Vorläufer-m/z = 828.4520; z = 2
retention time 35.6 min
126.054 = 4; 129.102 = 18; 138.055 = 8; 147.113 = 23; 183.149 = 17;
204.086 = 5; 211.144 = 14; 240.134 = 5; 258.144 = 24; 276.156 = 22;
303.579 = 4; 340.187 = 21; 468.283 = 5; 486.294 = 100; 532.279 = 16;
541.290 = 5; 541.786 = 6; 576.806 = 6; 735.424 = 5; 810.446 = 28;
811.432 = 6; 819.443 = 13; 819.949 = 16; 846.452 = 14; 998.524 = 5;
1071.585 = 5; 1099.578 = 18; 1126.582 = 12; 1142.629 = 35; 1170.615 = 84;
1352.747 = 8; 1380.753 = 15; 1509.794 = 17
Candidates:
* RLGPISADSTTAPLEK - 0.90
Mods: none
Chemical formula: C71H122N20O25
Precursor mass error: +0.3 ppm
Explained intensity: 83%
Cleavages seen: 6 of 15
Protein match: Tenascin-X (TNXB, P22105)
Position in protein: 3431-3446
Marked peaks:
ion	m/z
y4	486.294
b12	1170.615
b8	810.446
y2-H2O	258.144
y1	147.113
y2	276.156
int PLE	340.187
b11	1099.578
y1-H2O	129.102
int PI-CO	183.149
b15	1509.794
precursor-NH3++	819.949
b14	1380.753
y8	846.452
int PI	211.144
precursor-H2O++	819.443
a14	1352.747
b12-H2O++	576.806
b11-H2O++ 13C	541.786
y4-H2O	468.283
a11	1071.585
b11-H2O++	541.290
b10	998.524

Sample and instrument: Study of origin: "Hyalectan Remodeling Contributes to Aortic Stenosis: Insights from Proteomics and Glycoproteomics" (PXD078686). The biological material was derived from Homo sapiens. Conditions of this sample: material: aortic valve leaflet; extract: 4 M guanidine hydrochloride extract (core matrisome), deglycosylated. The protein sample was treated with trypsin for digestion. Tandem mass spectra were obtained on Q Exactive HF by means of HCD fragmentation.